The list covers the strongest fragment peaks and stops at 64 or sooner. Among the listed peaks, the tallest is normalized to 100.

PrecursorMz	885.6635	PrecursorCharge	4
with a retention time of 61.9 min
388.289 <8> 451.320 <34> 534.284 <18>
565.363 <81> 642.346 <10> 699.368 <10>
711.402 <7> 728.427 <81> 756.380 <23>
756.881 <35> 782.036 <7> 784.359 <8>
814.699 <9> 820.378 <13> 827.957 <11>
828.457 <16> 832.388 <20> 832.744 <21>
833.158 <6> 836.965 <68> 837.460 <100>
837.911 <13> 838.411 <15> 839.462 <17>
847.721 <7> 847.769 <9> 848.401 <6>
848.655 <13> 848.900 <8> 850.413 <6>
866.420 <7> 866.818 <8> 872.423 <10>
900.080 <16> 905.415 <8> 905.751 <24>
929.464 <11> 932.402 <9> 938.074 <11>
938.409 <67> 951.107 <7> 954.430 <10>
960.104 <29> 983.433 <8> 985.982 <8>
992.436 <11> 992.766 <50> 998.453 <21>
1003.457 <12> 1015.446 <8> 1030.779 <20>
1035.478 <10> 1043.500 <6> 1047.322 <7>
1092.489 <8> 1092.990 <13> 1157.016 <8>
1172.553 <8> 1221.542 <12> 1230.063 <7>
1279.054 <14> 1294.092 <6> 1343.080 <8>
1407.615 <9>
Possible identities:
  (+304.21)-NDIHRDNINDYS(+79.97)LNDQEDQQYNK(+304.21), very likely, 90%
Modifications: a TMTpro tag on the N-terminus, phosphorylation on S12 and a TMTpro tag on K23
Chemical formula: C133[13C]14H226N39[15N]4O56P
Precursor error: +0.0 ppm
Share of listed intensity explained: 34%
Cleavages seen: 7 of 22
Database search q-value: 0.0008
From protein: ATP-dependent RNA helicase DHX57, putative (PF3D7_0310500, O77360)
Location: 1728-1750
Neutral mass: 3538.625 Da
Explained peaks:
451.320 y1
565.363 y2
728.427 y3
534.284 b2
756.380 b10^2
837.911 b11^2
1092.489 b15^2
938.074 b20^3
992.436 b21^3
711.402 y3-NH3
839.462 y4-NH3
872.423 b12-H3PO4^2
985.982 b14-H3PO4^2
1043.500 b15-H3PO4^2
756.881 b10^2+i
838.411 b11^2+i
1092.990 b15^2+i

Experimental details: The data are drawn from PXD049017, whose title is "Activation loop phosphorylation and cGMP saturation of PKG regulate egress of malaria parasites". Source species: Plasmodium falciparum 3D7. Conditions of this sample: strain: 3D7; material: schizonts; treatment: compound 2 for 2 h then washout for 15 min; extract: phosphopeptides (SMOAC TiO2 and Fe-NTA), high pH reversed-phase fraction; tmt mix: PKG-GFP control, pkg T695A and pkg T695E lines (rapamycin treated), 3 biological x 2 technical replicates; fraction: 4. The peptides come from proteins digested with trypsin. Spectra were recorded on Orbitrap Eclipse using CID fragmentation.